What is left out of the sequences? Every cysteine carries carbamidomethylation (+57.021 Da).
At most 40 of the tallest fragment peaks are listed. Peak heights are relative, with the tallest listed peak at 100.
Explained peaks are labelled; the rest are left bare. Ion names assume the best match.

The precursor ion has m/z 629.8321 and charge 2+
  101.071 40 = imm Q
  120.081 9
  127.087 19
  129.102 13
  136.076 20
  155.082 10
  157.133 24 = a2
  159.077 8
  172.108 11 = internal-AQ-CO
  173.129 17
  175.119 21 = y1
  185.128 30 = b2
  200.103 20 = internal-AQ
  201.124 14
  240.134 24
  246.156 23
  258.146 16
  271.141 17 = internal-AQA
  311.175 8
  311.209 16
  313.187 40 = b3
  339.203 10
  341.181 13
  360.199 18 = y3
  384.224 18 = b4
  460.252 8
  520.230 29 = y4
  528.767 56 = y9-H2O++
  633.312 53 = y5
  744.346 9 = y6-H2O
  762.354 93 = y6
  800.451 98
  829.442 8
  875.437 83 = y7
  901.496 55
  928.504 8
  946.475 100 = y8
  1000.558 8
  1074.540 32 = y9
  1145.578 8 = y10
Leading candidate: IAQALELCGQR (confident, 99%)
Modifications: only the fixed ones; Chemical formula: C52H91N17O17S; Monoisotopic mass: 1257.6500 Da; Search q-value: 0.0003; Protein match: Small ribosomal subunit protein uS4 (rpsD, O52759); Organism: Pseudomonas aeruginosa

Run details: The sample analysed here came from Pseudomonas aeruginosa BWHPSA046. Conditions of this sample: strain: PAO1; material: total cell lysate; extract: streptavidin enrichment of desthiobiotin-clicked proteins. Cleaved with trypsin. The instrument was Q Exactive Plus. Fragment peaks have been charge-reduced to 1+ wherever their charge could be determined.